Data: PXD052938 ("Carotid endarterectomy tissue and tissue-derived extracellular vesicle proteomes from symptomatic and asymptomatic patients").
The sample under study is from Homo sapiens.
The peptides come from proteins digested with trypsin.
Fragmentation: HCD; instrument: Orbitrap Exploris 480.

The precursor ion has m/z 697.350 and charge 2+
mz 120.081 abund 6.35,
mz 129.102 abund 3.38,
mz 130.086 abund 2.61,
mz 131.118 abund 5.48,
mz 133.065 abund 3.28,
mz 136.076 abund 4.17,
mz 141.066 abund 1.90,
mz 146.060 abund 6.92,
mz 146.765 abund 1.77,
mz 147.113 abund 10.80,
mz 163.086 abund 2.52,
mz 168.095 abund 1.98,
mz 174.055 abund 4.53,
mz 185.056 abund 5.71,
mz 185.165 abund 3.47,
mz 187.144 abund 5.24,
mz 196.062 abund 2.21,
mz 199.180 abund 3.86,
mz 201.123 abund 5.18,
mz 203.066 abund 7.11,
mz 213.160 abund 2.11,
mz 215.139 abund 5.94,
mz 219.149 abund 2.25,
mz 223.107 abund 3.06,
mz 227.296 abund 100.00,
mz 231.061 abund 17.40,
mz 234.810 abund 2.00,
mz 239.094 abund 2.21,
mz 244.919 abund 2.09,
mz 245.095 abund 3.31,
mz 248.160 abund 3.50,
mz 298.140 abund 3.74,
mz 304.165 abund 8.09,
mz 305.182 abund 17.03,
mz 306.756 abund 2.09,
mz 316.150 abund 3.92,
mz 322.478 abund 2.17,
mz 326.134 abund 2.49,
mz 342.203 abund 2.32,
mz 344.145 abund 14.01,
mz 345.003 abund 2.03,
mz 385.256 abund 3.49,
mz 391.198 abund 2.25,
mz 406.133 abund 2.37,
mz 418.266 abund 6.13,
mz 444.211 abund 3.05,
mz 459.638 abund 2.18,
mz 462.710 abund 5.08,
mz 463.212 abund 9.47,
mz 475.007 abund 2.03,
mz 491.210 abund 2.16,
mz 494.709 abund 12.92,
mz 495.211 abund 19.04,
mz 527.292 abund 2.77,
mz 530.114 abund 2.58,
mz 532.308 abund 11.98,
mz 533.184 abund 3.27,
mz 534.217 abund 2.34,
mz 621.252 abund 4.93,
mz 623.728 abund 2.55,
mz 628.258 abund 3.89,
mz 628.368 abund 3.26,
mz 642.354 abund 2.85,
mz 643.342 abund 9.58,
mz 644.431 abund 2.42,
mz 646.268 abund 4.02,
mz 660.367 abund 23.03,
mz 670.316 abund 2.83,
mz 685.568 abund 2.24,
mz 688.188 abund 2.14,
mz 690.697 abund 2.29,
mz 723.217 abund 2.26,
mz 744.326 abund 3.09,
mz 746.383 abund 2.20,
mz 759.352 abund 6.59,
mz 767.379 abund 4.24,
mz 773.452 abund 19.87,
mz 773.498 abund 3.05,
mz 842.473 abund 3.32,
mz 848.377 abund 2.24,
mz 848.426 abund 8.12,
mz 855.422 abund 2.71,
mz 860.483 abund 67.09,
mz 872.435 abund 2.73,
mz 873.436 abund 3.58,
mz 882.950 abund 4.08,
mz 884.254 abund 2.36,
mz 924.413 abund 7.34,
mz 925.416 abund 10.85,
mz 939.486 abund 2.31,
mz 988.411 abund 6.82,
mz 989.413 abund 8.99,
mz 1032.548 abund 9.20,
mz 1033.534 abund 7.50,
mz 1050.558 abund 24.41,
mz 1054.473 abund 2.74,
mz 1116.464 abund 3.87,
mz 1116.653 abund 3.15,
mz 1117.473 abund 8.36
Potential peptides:
1) DDLW(kyn)SIQNLGTK - high, 90%
PTMs: oxidation to kynurenine on W4
Share of listed intensity explained: 41%
Backbone bonds with an ion: 10 of 11
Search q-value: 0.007
From protein: Integrin beta-3 (ITGB3, P05106)
Protein positions: 152-163
Order not shown by the fragments: none
Peak annotations:
147.113 → y1
248.160 → y2
305.182 → y3
418.266 → y4
532.308 → y5
660.367 → y6
773.452 → y7
860.483 → y8
1050.558 → y9
231.061 → b2
344.145 → b3
534.217 → b4
621.252 → b5
129.102 → y1-18
130.086 → y1-17
642.354 → y6-18
643.342 → y6-17
842.473 → y8-18
1032.548 → y9-18
1033.534 → y9-17
326.134 → b3-18
203.066 → a2
316.150 → a3
391.198 → int. LW(kyn)S